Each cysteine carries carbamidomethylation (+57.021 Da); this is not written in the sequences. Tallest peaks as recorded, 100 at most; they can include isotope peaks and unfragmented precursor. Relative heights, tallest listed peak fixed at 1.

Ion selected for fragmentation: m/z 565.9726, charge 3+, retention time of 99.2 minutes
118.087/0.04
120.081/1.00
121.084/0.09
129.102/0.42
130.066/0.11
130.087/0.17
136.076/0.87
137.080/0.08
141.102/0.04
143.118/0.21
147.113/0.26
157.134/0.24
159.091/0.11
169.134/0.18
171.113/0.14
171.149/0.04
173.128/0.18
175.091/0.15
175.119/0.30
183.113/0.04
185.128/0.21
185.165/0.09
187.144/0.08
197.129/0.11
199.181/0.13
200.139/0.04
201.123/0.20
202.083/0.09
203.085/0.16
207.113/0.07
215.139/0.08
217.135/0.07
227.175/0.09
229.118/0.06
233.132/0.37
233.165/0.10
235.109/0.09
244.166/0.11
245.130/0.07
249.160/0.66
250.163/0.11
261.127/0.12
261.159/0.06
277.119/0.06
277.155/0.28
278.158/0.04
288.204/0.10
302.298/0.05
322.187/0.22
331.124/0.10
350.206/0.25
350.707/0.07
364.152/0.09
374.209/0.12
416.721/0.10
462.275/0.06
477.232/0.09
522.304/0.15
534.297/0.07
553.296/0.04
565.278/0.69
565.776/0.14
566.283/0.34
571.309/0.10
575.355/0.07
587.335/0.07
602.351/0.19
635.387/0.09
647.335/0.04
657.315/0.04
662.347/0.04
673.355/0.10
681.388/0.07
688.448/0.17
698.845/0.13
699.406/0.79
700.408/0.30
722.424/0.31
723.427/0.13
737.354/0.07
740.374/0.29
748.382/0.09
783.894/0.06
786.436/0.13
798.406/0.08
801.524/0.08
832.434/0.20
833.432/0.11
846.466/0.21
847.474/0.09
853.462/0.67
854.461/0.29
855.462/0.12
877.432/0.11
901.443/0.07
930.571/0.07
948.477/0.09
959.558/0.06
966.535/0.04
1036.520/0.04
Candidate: M[Oxidation]LLSFELFPPKTEK, probability 0.99
PTMs: oxidation on M1 | Molecular formula: C80H126N16O22S | Theoretical neutral mass: 1694.8953 Da | Precursor mass error: +0.4 ppm | Explained intensity: 34% | Backbone bonds with an ion: 7 of 13 | Precursor neutral mass: 1694.896 Da
Peak labels: 147.113 = y1, 602.351 = y5, 699.406 = y6, 350.206 = y6^2, 846.466 = y7, 959.558 = y8, 261.127 = b2, 374.209 = b3, 737.354 = b6, 129.102 = y1-H2O, 130.087 = y1-NH3, 130.066 = y2-NH3^2, 681.388 = y6-H2O, 197.129 = b2-CH4SO, 673.355 = b6-CH4SO, 786.436 = b7-CH4SO, 832.434 = b7-H2O, 233.132 = a2, 364.152 = int SFE, 477.232 = int LSFE, 553.296 = int PPKTE, 120.081 = Imm-F, 121.084 = Imm-F+i, 350.707 = y6^2+i, 700.408 = y6+i, 833.432 = b7-H2O+i, 847.474 = y7+i

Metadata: Peptides were produced with trypsin as the protease.